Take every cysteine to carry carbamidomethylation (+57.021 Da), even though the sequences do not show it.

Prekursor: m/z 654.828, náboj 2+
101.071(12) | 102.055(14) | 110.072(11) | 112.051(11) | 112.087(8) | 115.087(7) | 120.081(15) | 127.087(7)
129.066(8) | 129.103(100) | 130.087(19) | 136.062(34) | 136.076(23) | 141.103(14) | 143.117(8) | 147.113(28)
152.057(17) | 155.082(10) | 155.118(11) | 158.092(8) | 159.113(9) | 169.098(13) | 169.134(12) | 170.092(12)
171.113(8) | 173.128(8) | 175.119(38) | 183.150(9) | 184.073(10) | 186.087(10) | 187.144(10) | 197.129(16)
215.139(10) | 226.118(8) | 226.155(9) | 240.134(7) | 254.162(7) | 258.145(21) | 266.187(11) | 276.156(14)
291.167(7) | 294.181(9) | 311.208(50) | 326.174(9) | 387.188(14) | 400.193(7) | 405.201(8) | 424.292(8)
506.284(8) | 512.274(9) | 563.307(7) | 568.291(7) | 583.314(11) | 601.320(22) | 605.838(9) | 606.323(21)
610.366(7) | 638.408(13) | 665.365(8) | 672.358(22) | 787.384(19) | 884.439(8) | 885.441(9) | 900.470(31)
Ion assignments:
102.055 immonium E
129.103 y1-H2O
130.087 y1-NH3
147.113 y1
258.145 y2-H2O
276.156 y2
311.208 b3-H3PO4
326.174 int. PVE
387.188 y3-H2O
405.201 y3
424.292 b4-H3PO4
583.314 y5-H2O
601.320 y5
605.838 parent-H3PO4²⁺
672.358 y6
787.384 y7
900.470 y8
Candidate peptides:
- S[+79.9663]LKLDAPVEEK (99%)
Chemical formula: C54H94N13O22P; Matched intensity: 43%; Backbone bonds with an ion: 7 of 10; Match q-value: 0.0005; Protein: Regulator of nonsense transcripts 1 homolog (2E4.130, Q9HEH1); Neutral mass: 1307.641 Da; Residues the ladder does not order: S1-K3, P7-V8

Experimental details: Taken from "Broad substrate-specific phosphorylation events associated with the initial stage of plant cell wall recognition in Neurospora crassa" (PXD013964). Sample origin: Neurospora crassa. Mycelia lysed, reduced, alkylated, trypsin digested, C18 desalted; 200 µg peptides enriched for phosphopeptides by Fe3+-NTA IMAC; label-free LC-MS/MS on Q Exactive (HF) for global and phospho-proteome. Sample conditions: strain: FGSC 2489; genotype: wild type; medium: Vogel's salts, pre-grown on 2% sucrose; treatment: cellobiose; dose: 0.5%; time: 2 minute; extract: IMAC phosphopeptide enrichment. The peptides result from digestion with trypsin.